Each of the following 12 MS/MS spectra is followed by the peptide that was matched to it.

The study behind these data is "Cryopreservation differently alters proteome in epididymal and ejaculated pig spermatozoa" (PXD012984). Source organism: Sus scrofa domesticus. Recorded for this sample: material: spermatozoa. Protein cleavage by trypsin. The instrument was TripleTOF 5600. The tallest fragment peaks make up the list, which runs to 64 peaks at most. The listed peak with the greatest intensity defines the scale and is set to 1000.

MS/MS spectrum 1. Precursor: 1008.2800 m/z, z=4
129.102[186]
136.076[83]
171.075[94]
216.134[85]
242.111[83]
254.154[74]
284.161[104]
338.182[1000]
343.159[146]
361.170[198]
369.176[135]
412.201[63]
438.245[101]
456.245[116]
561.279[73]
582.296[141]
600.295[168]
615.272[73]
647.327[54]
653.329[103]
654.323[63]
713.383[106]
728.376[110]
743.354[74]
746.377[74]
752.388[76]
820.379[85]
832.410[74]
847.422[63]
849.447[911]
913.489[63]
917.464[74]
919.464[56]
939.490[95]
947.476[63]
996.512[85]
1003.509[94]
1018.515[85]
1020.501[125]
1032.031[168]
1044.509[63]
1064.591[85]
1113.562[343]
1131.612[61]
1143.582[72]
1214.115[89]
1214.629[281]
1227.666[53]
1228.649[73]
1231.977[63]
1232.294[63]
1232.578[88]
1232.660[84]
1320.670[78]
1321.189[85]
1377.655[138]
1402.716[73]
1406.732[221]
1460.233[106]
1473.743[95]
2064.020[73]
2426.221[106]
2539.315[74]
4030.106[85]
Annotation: y2 +YR = 338.182, y5 +SID = 653.329, y6 +V = 752.388, y7 +P = 849.447, y9 +SK = 1064.591, y13 = 1406.732, y19 2+ = 996.512, y20 2+ +A = 1032.031, y21 2+ +Y = 1113.562, y23 +TV = 2426.221, y24 +I = 2539.315, y25 2+ +T = 1320.670, b4 = 361.170, b6 +IS = 561.279, b13 = 1227.666, b15 2+ +YT = 746.377, b31 3+ = 1018.515, y7-NH3 = 832.410, b2-H2O = 171.075, b3-H2O = 242.111, b4-H2O = 343.159, b5-H2O = 456.245, b7-H2O = 600.295, b8-H2O = 713.383, b15-H2O = 1473.743, SK internal = 216.134, PVS internal = 284.161, PGVD internal = 369.176, imm Y = 136.076
Candidate: STATISGLKPGVDYTITVYAVTGRGDSPASSKPVSIDYR, 0.90
Formula: C177H285N47O60
Monoisotopic mass: 4029.0695 Da
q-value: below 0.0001
Residues the ladder does not order: S1-T4, I5-S6, G7-D13, T17-V18, V21-D26, S27-S30, S35-D37, Y38-R39

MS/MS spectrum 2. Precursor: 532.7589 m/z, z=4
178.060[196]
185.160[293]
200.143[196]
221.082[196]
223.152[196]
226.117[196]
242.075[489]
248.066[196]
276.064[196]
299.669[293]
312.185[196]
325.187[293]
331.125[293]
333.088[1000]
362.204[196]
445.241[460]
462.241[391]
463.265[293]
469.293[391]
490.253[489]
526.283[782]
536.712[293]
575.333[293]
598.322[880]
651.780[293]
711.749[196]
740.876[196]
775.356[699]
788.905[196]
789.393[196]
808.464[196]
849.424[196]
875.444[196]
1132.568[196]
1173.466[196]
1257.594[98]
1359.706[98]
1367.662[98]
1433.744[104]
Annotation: y8 2+ = 536.712, y9 +T = 1173.466, b5 = 469.293, b6 +E = 598.322, b6 2+ = 299.669, b8 +PL = 808.464, y10-H2O 2+ = 651.780, LFT internal = 362.204
Candidate: RGIAAEPLFTGYC[Carbamidomethyl]NHEHR, 0.90
Formula: C92H138N30O27S
Monoisotopic mass: 2127.0068 Da
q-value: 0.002
Residues the ladder does not order: R1-A5, P7-L8, G11-R18

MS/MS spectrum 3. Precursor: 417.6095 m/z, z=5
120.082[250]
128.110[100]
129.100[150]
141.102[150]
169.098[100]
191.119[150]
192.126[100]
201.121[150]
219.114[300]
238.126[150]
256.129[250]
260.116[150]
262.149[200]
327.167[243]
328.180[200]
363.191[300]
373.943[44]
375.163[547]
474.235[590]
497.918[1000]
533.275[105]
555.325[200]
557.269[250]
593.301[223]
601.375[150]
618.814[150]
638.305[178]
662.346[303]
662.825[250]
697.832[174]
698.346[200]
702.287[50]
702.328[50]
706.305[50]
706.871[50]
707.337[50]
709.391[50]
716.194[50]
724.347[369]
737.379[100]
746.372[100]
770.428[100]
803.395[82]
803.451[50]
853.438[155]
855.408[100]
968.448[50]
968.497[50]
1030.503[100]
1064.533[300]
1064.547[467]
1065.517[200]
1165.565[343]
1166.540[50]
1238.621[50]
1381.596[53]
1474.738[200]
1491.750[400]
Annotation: y2 +SR = 262.149, y6 = 724.347, y9 +PDK = 1064.533, y10 +T = 1165.565, y11 2+ +A = 618.814, y13 2+ +AS = 697.832, y14 +P = 1491.750, y14 2+ = 746.372, y14 3+ = 497.918, b2 +AF = 219.114, b6 = 593.301, y6-NH3 = 707.337, y14-NH3 = 1474.738, y14-H2O 2+ = 737.379, b4-H2O = 375.163, b5-H2O = 474.235, a2 = 191.119, PA-CO internal = 141.102, PA internal = 169.098, PAS internal = 256.129, PASA internal = 327.167, imm F = 120.082
Candidate: AFSSVTPASATPDKSHHTSR, 0.90
Formula: C88H138N28O31
Monoisotopic mass: 2083.0083 Da
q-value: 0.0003
Residues the ladder does not order: A1-F2, S3-T6, A8-S9, P12-K14, S15-T18, S19-R20

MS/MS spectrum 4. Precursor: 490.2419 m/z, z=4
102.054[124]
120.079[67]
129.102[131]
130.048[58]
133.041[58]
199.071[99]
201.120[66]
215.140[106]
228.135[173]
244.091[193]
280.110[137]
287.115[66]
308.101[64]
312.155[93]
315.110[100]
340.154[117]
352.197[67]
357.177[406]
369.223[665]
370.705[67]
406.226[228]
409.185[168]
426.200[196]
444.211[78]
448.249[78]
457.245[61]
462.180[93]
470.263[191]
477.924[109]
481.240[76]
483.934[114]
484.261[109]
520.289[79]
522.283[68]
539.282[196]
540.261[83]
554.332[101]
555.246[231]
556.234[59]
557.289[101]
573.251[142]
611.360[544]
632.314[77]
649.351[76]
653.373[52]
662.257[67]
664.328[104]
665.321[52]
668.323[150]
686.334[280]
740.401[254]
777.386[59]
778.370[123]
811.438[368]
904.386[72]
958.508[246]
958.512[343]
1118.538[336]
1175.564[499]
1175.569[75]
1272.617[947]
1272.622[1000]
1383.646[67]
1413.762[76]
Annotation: y3 +PPR = 369.223, y5 +GK = 554.332, y6 +G = 611.360, y7 +E = 740.401, y7 2+ = 370.705, y8 +A = 811.438, y8 2+ = 406.226, y9 +F = 958.512, y10 +C[Carbamidomethyl] = 1118.538, y11 +G = 1175.564, y12 +P = 1272.617, b2 +IN = 228.135, b3 +E = 357.177, b4 +L = 470.263, b5 +S = 557.289, b6 +E = 686.334, y3-NH3 = 352.197, y13-H2O = 1383.646, b3-NH3 = 340.154, b5-H2O = 539.282, b5-NH3 = 540.261, b6-H2O = 668.323, NE internal = 244.091, PGC[Carbamidomethyl] internal = 315.110, NELS internal = 444.211, PGC[Carbamidomethyl]F internal = 462.180, PGC[Carbamidomethyl]FAE internal = 662.257, imm E = 102.054, imm F = 120.079
Candidate: INELSEPGC[Carbamidomethyl]FAEGGKPPR, 0.99
Formula: C84H132N24O28S
Monoisotopic mass: 1956.9364 Da
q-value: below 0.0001
Residues the ladder does not order: I1-N2, G14-K15, P16-R18

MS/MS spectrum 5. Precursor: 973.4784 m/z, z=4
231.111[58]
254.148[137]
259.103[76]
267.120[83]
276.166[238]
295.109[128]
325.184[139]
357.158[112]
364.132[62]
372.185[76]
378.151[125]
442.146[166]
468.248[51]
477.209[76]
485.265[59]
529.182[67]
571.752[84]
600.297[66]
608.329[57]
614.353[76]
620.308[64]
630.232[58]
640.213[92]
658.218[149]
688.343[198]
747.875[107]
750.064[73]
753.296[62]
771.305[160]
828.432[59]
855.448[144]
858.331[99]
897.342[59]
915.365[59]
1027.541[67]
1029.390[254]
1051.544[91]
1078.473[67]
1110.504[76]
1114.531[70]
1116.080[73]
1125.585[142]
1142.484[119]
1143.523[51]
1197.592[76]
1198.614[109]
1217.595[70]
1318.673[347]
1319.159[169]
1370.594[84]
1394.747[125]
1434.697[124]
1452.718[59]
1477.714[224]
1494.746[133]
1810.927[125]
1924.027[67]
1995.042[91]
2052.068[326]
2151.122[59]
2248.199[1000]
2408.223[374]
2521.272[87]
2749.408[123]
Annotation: y2 +TR = 276.166, y5 +PWE = 688.343, y12 = 1494.746, y12 2+ = 747.875, y14 2+ +SK = 855.448, y15 +T = 1810.927, y16 +L = 1924.027, y17 +A = 1995.042, y18 +G = 2052.068, y19 +V = 2151.122, y20 +P = 2248.199, y20 3+ = 750.064, y21 +C[Carbamidomethyl] = 2408.223, y22 +I = 2521.272, y23 2+ +D = 1318.673, y24 +I = 2749.408, b2 +M[Oxidation]F = 295.109, b3 +M[Oxidation] = 442.146, b4 +S = 529.182, b5 +E = 658.218, b6 +L = 771.305, b7 +S = 858.331, b8 +G = 915.365, b9 +N = 1029.390, b10 +I = 1142.484, b12 +ID = 1370.594, y10-NH3 = 1217.595, y12-NH3 = 1477.714, y20-NH3 2+ = 1116.080, b2-CH4SO = 231.111, b5-H2O = 640.213, b6-H2O = 753.296, b8-H2O = 897.342, a2 = 267.120, PVG internal = 254.148, SGN internal = 259.103, PVGA internal = 325.184, C[Carbamidomethyl]PV internal = 357.158, LSGN internal = 372.185
Candidate: M[Oxidation]FM[Oxidation]SELSGNIIDIC[Carbamidomethyl]PVGALTSKPYAFTARPWETR, 0.99
Formula: C173H268N44O52S3
Monoisotopic mass: 3889.8841 Da
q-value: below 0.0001
Residues the ladder does not order: M1-F2, S21-K22, P23-R29, P30-E32, T33-R34

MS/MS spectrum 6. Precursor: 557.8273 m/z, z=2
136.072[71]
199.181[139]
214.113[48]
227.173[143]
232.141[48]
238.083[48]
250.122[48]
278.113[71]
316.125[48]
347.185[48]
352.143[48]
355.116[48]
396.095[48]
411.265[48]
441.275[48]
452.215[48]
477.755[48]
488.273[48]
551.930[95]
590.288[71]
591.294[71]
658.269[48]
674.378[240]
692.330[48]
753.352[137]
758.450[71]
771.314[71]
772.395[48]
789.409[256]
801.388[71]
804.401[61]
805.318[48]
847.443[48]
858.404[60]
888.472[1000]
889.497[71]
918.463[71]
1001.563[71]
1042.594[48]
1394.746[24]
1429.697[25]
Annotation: y4 = 488.273, y6 +VS = 674.378, y7 +D = 789.409, y8 +V = 888.472, y9 +L = 1001.563, b2 +IL = 227.173, b4 +VD = 441.275, y7-NH3 = 772.395, a2 = 199.181, SNN internal = 316.125
Candidate: ILVDVSNNLK, 0.99
Formula: C49H87N13O16
Monoisotopic mass: 1113.6394 Da
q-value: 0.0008
Residues the ladder does not order: V5-S6, N7-K10

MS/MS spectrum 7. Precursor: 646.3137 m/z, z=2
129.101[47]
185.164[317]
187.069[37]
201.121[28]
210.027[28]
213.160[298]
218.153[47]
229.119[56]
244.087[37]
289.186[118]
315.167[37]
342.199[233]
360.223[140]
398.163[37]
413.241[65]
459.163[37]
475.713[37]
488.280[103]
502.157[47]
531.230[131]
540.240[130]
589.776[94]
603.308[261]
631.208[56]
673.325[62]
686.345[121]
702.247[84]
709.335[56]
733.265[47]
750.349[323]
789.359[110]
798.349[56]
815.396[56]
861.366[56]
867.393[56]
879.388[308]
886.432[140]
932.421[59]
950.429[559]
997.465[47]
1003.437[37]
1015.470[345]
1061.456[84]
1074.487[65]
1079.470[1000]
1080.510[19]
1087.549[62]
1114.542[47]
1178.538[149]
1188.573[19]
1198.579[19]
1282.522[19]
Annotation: y2 +AK = 218.153, y3 +A = 289.186, y4 +A = 360.223, y6 +GA = 488.280, y7 +D = 603.308, y8 +M[Oxidation] = 750.349, y9 +E = 879.388, y10 +A = 950.429, y10 2+ = 475.713, y11 +E = 1079.470, y11 2+ = 540.240, y12 +V = 1178.538, y12 2+ = 589.776, b2 +LV = 213.160, b3 +E = 342.199, b4 +A = 413.241, b8 = 861.366, b9 +A = 932.421, b10 +A = 1003.437, b11 +A = 1074.487, y1-H2O = 129.101, y2-NH3 = 201.121, y8-CH4SO = 686.345, y9-CH4SO = 815.396, y10-CH4SO = 886.432, y11-CH4SO = 1015.470, y11-H2O = 1061.456, y11-H2O 2+ = 531.230, y12-CH4SO = 1114.542, a2 = 185.164, VE internal = 229.119
Candidate: LVEAEM[Oxidation]DGAAAAK, 0.99
Formula: C53H90N14O21S
Monoisotopic mass: 1290.6126 Da
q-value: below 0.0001
Residues the ladder does not order: A12-K13

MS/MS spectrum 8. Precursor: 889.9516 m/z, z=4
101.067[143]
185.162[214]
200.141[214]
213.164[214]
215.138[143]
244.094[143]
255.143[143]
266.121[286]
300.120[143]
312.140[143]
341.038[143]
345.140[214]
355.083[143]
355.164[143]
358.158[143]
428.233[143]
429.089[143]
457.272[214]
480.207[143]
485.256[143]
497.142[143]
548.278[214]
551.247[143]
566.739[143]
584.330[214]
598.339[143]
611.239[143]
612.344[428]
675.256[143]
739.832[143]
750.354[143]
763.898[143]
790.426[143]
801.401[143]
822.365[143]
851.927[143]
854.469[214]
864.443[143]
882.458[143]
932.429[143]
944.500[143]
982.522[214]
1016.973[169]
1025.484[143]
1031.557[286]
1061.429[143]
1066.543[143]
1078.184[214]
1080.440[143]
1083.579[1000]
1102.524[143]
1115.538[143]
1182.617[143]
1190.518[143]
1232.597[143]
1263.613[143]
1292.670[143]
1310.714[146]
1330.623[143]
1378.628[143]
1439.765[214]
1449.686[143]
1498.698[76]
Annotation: y5 = 612.344, y7 +EI = 854.469, y8 +Q = 982.522, y9 +T = 1083.579, y11 +QV = 1310.714, y12 +E = 1439.765, y13 2+ +S = 763.898, y22 2+ = 1263.613, y29 3+ = 1115.538, b5 = 584.330, b9 = 1031.557, y4-H2O = 457.272, y9-NH3 = 1066.543, b13-NH3 = 1498.698, a2 = 185.162, SEQ internal = 345.140
Candidate: VLLEEFGSRPEEEAMLTVSEQVTQEIHQSLK, 0.90
Formula: C154H250N40O54S
Monoisotopic mass: 3555.7767 Da
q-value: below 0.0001
Residues the ladder does not order: V1-L2, L3-E5, F6-R9, P10-V18, Q21-V22, E25-I26, H27-K31

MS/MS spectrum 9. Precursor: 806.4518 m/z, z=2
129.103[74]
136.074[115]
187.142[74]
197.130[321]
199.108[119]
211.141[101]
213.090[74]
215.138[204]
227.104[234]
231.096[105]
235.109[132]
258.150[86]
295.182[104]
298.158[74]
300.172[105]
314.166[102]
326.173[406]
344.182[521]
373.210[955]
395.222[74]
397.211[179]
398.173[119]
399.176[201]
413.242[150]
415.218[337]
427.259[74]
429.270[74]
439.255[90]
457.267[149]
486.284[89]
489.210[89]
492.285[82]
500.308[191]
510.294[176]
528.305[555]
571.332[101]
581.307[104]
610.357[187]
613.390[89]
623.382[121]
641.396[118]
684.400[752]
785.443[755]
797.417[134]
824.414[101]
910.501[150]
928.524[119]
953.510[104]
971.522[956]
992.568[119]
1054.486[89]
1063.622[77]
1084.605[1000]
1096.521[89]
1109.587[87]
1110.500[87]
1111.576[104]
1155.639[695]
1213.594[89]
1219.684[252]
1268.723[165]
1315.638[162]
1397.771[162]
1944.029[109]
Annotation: y3 +PEK = 373.210, y6 +PTL = 684.400, y7 +T = 785.443, y8 +W = 971.522, y9 +L = 1084.605, y10 +A = 1155.639, y11 +L = 1268.723, y12 +E = 1397.771, b2 +IT = 215.138, b3 +E = 344.182, b4 +L = 457.267, b5 +A = 528.305, b6 +L = 641.396, b8 +WT = 928.524, y1-H2O = 129.103, y8-H2O = 953.510, b2-H2O = 197.130, b3-H2O = 326.173, b4-H2O = 439.255, b5-H2O = 510.294, b6-H2O = 623.382, b8-H2O = 910.501, a2 = 187.142, a4 = 429.270, a5 = 500.308, a6 = 613.390, TP internal = 199.108, PE internal = 227.104, TE internal = 231.096, LW internal = 300.172, TPTL internal = 413.242, TELA internal = 415.218, ELAL internal = 427.259
Candidate: ITELALWTPTLPEK, 0.99
Formula: C76H122N16O22
Monoisotopic mass: 1610.8920 Da
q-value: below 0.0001
Residues the ladder does not order: I1-T2, P9-L11, P12-K14

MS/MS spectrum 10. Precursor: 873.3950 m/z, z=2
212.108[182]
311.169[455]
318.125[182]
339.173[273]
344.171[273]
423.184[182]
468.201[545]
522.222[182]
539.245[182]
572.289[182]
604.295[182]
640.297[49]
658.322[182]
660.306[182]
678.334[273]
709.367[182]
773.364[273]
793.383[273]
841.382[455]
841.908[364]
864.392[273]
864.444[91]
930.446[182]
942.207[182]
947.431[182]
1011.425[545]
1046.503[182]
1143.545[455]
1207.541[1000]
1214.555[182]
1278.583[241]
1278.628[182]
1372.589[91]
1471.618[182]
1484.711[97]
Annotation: y5 = 678.334, y7 +AD = 864.392, y8 +M[Oxidation] = 1011.425, y10 +PV = 1207.541, y11 +A = 1278.583, b3 +[Gln->pyro-Glu]-QNL = 339.173, b4 +E = 468.201, b5 +A = 539.245, b13 = 1471.618, y5-H2O = 660.306, y8-CH4SO = 947.431, y10-CH4SO = 1143.545, b5-NH3 = 522.222, a3 = 311.169, PVM[Oxidation]ADK internal = 658.322
Candidate: [Gln->pyro-Glu]-QNLEAPVM[Oxidation]ADKDC[Carbamidomethyl]QK, 0.99
Formula: C71H116N20O27S2
Monoisotopic mass: 1744.7760 Da
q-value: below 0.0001
Residues the ladder does not order: Q1-L3, P6-V7, A9-D10, K11-C13, Q14-K15

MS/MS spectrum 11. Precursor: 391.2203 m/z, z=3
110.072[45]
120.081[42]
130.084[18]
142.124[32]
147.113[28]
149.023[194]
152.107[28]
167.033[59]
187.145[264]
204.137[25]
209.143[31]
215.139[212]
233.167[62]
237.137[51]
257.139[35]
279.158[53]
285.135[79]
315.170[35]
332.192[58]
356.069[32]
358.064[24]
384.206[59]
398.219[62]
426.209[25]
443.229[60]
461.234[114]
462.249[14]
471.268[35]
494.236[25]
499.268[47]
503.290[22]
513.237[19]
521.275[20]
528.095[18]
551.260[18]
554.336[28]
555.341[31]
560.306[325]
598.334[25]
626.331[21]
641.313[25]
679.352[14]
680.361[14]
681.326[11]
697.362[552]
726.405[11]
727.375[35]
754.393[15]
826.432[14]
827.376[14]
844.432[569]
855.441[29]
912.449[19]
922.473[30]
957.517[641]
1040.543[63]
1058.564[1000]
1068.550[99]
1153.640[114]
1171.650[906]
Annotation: y1 +K = 147.113, y2 +G = 204.137, y3 +Q = 332.192, y4 +E = 461.234, y5 +V = 560.306, y6 +H = 697.362, y7 +F = 844.432, y8 +L = 957.517, y9 +T = 1058.564, b2 +LT = 215.139, y1-NH3 = 130.084, y3-NH3 = 315.170, y4-H2O = 443.229, y6-H2O = 679.352, y7-H2O = 826.432, y9-H2O = 1040.543, y9-NH3 2+ = 521.275, a2 = 187.145, p = 1171.650, HV internal = 237.137, FH-CO internal = 257.139, FH internal = 285.135, FHV internal = 384.206, LFH internal = 398.219, HVEQ internal = 494.236, TLFH internal = 499.268, imm H = 110.072, imm F = 120.081
Candidate: LTLFHVEQGK, 0.99
Formula: C54H86N14O15
Monoisotopic mass: 1170.6397 Da
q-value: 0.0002
Residues the ladder does not order: none

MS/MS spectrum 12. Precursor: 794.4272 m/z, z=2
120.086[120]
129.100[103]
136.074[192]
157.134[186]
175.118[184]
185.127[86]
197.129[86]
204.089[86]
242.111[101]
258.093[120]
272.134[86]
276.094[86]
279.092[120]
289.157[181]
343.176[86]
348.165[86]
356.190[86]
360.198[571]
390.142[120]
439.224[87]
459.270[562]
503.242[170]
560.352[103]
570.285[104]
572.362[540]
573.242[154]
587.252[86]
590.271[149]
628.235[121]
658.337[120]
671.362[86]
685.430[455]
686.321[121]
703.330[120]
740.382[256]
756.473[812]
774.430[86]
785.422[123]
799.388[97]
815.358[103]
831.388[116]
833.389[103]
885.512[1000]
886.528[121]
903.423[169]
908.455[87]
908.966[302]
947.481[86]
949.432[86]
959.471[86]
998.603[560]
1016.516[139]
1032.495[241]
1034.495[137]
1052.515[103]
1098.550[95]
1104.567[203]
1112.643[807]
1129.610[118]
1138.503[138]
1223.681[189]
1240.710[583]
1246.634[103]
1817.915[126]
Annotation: y1 +R = 175.118, y2 +N = 289.157, y3 +A = 360.198, y4 +V = 459.270, y5 +L = 572.362, y6 +L = 685.430, y7 +A = 756.473, y8 +E = 885.512, y9 +L = 998.603, y10 +N = 1112.643, y11 +Q = 1240.710, b3 +ISM[Oxidation] = 348.165, b5 +QN = 590.271, b8 +LEA = 903.423, b9 +L = 1016.516, b10 +L = 1129.610, y2-NH3 = 272.134, y3-NH3 = 343.176, y11-NH3 = 1223.681, b5-NH3 = 573.242, b6-NH3 = 686.321, b7-NH3 = 815.358, p-H2O 2+ = 785.422, AL-CO internal = 157.134, AL internal = 185.127, M[Oxidation]QN internal = 390.142
Candidate: ISM[Oxidation]QNLEALLVANR, 0.99
Formula: C67H118N20O22S
Monoisotopic mass: 1586.8450 Da
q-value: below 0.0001
Residues the ladder does not order: I1-M3